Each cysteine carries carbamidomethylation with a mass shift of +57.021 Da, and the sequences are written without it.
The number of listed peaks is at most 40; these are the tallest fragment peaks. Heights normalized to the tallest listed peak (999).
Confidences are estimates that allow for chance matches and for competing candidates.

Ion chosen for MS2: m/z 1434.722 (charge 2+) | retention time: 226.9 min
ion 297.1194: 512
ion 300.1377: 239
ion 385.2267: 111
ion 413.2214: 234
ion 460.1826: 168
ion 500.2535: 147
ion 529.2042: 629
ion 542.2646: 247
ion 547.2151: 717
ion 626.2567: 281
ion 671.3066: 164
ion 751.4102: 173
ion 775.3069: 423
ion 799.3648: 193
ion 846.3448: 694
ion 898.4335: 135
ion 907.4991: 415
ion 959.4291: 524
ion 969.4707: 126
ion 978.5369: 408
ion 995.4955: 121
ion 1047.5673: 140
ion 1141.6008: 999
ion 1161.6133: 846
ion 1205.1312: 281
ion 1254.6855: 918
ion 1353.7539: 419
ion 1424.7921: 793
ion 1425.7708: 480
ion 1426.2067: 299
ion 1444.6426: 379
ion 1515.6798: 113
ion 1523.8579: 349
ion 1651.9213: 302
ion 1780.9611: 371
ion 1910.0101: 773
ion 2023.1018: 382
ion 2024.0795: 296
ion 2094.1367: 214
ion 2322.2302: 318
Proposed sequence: [-17.0265]-QGQYSPMAIEEQVAVIYAGVRGYLDK (high, 99%)
Elemental formula: C129H198N32O40S; Theoretical neutral mass: 2867.4164 Da; Intensity explained: 90%; Bond coverage: 16 of 25; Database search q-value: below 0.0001; Measured neutral mass: 2867.429 Da; Residues the ladder does not order: Q1-Q3, P6-M7, G19-V20, R21-K26
What each peak is:
mz,ion
297.1194,b3
300.1377,PMA internal
413.2214,PMAI internal
460.1826,b4
529.2042,b5-H2O
542.2646,PMAIE internal
547.2151,b5
626.2567,b6-H2O
671.3066,PMAIEE internal
751.4102,y6
775.3069,b7
846.3448,b8
907.4991,y8
959.4291,b9
978.5369,y9
1047.5673,y19++
1141.6008,y10
1161.6133,y21++
1205.1312,y22++
1254.6855,y11
1353.7539,y12
1424.7921,y13
1426.2067,p-NH3++
1444.6426,b13
1515.6798,b14
1523.8579,y14
1651.9213,y15
1780.9611,y16
1910.0101,y17
2023.1018,y18
2094.1367,y19
2322.2302,y21

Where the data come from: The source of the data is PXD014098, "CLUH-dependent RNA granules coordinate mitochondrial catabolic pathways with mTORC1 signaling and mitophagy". Organism(s): Mus musculus. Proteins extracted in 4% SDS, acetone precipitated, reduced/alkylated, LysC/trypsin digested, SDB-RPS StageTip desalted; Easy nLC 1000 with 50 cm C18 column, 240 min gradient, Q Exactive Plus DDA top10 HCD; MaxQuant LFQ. Sample details: material: primary hepatocytes; genotype: liver-specific Cluh knockout. The digestion used trypsin. Acquired with HCD fragmentation.